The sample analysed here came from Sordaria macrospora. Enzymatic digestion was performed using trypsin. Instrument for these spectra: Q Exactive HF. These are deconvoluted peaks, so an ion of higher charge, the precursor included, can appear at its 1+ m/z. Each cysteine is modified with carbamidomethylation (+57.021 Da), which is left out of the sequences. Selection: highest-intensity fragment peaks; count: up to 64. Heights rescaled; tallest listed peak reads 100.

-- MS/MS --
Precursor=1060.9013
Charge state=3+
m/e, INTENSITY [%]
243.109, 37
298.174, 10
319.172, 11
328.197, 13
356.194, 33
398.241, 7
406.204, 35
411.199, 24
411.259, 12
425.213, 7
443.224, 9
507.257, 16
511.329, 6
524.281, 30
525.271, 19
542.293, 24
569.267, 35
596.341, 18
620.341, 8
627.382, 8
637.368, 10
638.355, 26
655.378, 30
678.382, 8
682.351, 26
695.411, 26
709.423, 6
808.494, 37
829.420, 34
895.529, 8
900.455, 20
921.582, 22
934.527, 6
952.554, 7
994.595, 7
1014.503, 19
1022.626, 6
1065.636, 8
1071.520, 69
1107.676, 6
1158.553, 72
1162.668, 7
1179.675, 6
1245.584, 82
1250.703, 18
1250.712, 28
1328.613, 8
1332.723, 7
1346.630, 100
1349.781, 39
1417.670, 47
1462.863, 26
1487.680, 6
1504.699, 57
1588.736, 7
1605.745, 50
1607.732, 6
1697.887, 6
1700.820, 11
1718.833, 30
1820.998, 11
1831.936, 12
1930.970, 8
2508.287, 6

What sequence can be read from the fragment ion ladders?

Precursor m/z = 1060.9013, charge = 3+, neutral mass = 3179.682 Da.

y ladder (C-terminus first), start = water + proton (19.018):
y? 319.172: +300.154 = residues not identified by this step
y? 406.204: +87.032 = S
y? 569.267: +163.063 = Y
y? 682.351: +113.084 = L/I
y? 829.420: +147.069 = F
y? 900.455: +71.035 = A
y? 1014.503: +114.048 = N
y? 1071.520: +57.017 = G
y? 1158.553: +87.033 = S
y? 1245.584: +87.031 = S
y? 1346.630: +101.046 = T
y? 1417.670: +71.040 = A
y? 1504.699: +87.029 = S
y? 1605.745: +101.046 = T
y? 1718.833: +113.088 = L/I
y? 1831.936: +113.103 = L/I
Gap from the last y ion to MH+: 1348.75 = residues not identified by this step

For the b series, read from the N-terminus and start from a proton (1.007):
b? 243.109: +242.102 = maybe N + Q; order not shown
b? 356.194: +113.085 = L/I
b? 443.224: +87.030 = S
b? 542.293: +99.069 = V
b? 655.378: +113.085 = L/I
b? 952.554: +297.176 = residues not identified by this step
b? 1065.636: +113.082 = L/I
b? 1179.675: +114.039 = N
b? 1250.712: +71.037 = A
b? 1349.781: +99.069 = V
b? 1462.863: +113.082 = L/I

So far the sequence reads [242.102]LSVL[297.176]LNAVLLTSATSSGNAFLYS[300.154], with masses in place of the unread parts. Leu and Ile weigh the same, so both are written L.

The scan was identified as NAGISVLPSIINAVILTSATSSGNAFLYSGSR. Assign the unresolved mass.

242.102 = NAG (calculated 242.102)
297.176 = PSI (calculated 297.169)
300.154 = GSR (calculated 300.155)
Calculated mass 3179.683 Da; observed 3179.682 Da.

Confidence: very high
Ions assigned:
- 243.109: b3
- 298.174: internal LPS
- 319.172: y3
- 328.197: a4
- 356.194: b4
- 398.241: internal INAV
- 406.204: y4
- 411.259: internal LPSI
- 425.213: b5-H2O
- 443.224: b5
- 524.281: b6-H2O
- 525.271: b6-NH3
- 542.293: b6
- 569.267: y5
- 596.341: internal PSIINA
- 627.382: a7
- 637.368: b7-H2O
- 638.355: b7-NH3
- 655.378: b7
- 682.351: y6
- 829.420: y7
- 900.455: y8
- 934.527: b10-H2O
- 952.554: b10
- 1014.503: y9
- 1065.636: b11
- 1071.520: y10
- 1158.553: y11
- 1179.675: b12
- 1245.584: y12
- 1250.712: b13
- 1328.613: y13-H2O
- 1346.630: y13
- 1349.781: b14
- 1417.670: y14
- 1462.863: b15
- 1487.680: y15-NH3
- 1504.699: y15
- 1588.736: y16-NH3
- 1605.745: y16
- 1700.820: y17-H2O
- 1718.833: y17
- 1831.936: y18
- 1930.970: y19
- 2508.287: y25-H2O